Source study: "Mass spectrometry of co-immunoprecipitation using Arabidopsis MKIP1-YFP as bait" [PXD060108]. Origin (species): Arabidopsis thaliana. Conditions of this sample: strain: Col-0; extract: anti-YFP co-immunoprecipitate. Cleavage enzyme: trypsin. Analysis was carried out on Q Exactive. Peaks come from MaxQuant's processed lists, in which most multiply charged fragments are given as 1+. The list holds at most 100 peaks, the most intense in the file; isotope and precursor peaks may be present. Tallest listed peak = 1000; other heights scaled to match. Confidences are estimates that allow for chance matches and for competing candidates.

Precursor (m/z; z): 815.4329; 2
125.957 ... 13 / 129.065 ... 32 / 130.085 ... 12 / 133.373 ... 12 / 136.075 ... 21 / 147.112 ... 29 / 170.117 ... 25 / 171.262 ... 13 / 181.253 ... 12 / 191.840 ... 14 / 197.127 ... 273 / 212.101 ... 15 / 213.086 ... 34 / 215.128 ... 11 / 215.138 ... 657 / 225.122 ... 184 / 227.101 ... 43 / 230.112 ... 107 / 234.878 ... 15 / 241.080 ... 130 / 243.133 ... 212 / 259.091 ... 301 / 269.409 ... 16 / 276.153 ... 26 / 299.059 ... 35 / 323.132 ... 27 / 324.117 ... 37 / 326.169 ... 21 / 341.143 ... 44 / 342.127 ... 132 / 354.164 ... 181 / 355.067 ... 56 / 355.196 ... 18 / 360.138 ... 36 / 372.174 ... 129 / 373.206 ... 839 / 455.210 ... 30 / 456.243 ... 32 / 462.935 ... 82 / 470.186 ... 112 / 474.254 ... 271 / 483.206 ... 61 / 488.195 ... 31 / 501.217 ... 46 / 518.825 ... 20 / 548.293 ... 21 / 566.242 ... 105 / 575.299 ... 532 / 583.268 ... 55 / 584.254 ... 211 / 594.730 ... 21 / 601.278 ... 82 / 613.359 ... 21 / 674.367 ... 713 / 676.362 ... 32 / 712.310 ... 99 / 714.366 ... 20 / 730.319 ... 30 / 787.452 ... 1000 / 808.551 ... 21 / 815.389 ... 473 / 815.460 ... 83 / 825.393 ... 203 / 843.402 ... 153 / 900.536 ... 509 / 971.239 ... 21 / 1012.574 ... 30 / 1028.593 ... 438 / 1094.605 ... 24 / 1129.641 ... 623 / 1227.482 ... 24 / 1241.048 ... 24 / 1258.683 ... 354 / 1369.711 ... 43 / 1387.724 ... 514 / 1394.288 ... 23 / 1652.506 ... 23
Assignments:
| m/z | ion |
|---|---|
| 130.085 | y1-NH3 |
| 147.112 | y1 |
| 212.101 | internal-TQ-H2O |
| 215.138 | a2 |
| 225.122 | b2-H2O |
| 227.101 | internal-PE |
| 230.112 | internal-TQ |
| 241.080 | internal-EE-H2O |
| 243.133 | b2 |
| 259.091 | internal-EE |
| 276.153 | y2 |
| 342.127 | internal-EET-H2O |
| 354.164 | b3-H2O |
| 355.196 | y3-H2O |
| 360.138 | internal-EET |
| 372.174 | b3 |
| 373.206 | y3 |
| 456.243 | y4-H2O |
| 474.254 | y4 |
| 483.206 | b4-H2O |
| 488.195 | internal-EETQ |
| 501.217 | b4 |
| 575.299 | y5 |
| 584.254 | b5-H2O |
| 674.367 | y6 |
| 712.310 | b6-H2O |
| 730.319 | b6 |
| 787.452 | y7 |
| 825.393 | b7-H2O |
| 843.402 | b7 |
| 900.536 | y8 |
| 1028.593 | y9 |
| 1129.641 | y10 |
| 1258.683 | y11 |
| 1369.711 | y12-H2O |
| 1387.724 | y12 |
Assignment: EIEETQIIVTTPEK 0.99
Elemental formula: C71H120N16O27
Precursor error: +0.2 ppm
Share of listed intensity explained: 81%
Cleavages seen: 12 of 13